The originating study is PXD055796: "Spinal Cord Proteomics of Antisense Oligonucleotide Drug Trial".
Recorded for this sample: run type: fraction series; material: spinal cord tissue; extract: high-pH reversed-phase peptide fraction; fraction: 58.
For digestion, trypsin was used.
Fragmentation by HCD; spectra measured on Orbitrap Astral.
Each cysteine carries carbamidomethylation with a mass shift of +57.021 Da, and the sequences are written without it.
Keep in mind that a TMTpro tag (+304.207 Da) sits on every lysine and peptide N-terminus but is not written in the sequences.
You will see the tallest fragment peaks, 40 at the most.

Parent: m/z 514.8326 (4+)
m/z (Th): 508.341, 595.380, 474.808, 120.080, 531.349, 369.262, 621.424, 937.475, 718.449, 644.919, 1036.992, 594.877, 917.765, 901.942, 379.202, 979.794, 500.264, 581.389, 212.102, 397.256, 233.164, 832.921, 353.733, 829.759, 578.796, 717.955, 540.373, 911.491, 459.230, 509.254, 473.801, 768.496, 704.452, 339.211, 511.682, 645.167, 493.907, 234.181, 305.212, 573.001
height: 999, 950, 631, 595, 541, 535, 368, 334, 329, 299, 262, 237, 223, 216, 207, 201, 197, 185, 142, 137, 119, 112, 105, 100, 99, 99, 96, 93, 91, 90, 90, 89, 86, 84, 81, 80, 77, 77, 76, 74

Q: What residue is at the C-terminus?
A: Lysine, written K.

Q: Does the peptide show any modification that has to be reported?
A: No.

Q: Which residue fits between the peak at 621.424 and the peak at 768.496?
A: It works out to 147.072, which fits phenylalanine (F) (residue mass 147.068).

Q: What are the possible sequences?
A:
  KPNLQVFLGK - 99%

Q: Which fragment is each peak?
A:
- F immonium, 120.080
- internal PN, 212.102
- tag ion, 305.212
- b1²⁺, 369.262
- b3²⁺, 474.808
- y2, 508.341
- b4²⁺, 531.349
- b5²⁺, 595.380
- y3, 621.424
- b6²⁺, 644.919
- b7²⁺, 718.449
- y4, 768.496

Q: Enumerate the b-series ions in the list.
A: b1, b3, b4, b5, b6 and b7.